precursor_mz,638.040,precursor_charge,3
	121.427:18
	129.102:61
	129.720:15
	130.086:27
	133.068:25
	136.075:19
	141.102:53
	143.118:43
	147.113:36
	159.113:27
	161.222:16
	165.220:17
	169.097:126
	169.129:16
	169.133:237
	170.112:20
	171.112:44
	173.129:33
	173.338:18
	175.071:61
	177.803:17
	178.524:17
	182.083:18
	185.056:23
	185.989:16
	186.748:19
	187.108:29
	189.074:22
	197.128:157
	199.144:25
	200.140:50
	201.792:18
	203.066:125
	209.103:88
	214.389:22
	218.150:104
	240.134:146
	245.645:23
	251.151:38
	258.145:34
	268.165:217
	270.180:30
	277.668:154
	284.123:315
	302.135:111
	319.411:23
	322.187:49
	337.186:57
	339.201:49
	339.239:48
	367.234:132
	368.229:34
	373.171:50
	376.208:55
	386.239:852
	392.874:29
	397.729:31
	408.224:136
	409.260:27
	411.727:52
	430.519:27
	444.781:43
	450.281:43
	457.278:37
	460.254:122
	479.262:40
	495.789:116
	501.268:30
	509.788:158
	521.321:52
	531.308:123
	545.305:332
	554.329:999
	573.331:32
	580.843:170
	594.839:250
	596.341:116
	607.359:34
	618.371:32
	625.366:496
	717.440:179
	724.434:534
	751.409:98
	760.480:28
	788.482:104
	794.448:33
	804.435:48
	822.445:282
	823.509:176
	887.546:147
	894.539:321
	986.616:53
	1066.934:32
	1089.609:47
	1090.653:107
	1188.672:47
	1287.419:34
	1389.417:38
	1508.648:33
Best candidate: DSVAKLHAPVAVVAPAPAAK
Posterior probability: 99%
Molecular formula: C87H146N24O24
Intensity explained: 81%
Taxon: Candidatus Thiodictyon
Stretches of unproven order: D1-S2, L6-H7, P17-A18
Assigned peaks: 129.10: y1-H2O, 130.09: y1-NH3, 141.10: internal AP-CO, 143.12: internal VA-CO, 147.11: y1, 159.11: internal SV-CO, 169.10: internal AP, 169.13: internal PV-CO, 171.11: internal VA, 175.07: a2, 185.06: b2-H2O, 187.11: internal SV, 197.13: internal PV, 199.14: internal VV, 200.14: y2-H2O, 203.07: b2, 209.10: internal HA, 218.15: y2, 240.13: internal APA, 251.15: internal LH, 258.15: internal SVA, 268.17: internal APV, 270.18: internal VAV, 277.67: y6²⁺, 284.12: b3-H2O, 302.14: b3, 322.19: internal LHA, 337.19: internal APAP, 339.20: internal APVA, 367.23: internal PVAV, 368.23: y4-H2O, 373.17: b4, 376.21: b7²⁺, 386.24: y4, 408.22: internal PAPAA, 411.73: b8²⁺, 450.28: internal AKLH, 457.28: y5, 460.25: b9²⁺, 501.27: b5, 509.79: b10²⁺, 545.31: b11²⁺, 554.33: y6, 594.84: b12²⁺, 596.34: b6-H2O, 625.37: y7, 724.43: y8, 751.41: b7, 794.45: a8, 804.44: b8-H2O, 822.45: b8, 823.51: y9, 894.54: y10, 1089.61: b11, 1090.65: y12, 1188.67: b12

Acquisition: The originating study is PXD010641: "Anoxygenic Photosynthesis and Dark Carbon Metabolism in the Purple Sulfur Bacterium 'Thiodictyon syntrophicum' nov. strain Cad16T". The origin of the sample is Candidatus Thiodictyon syntrophicum str. Cad16. Digest: trypsin. Data were collected with HCD fragmentation on Q Exactive.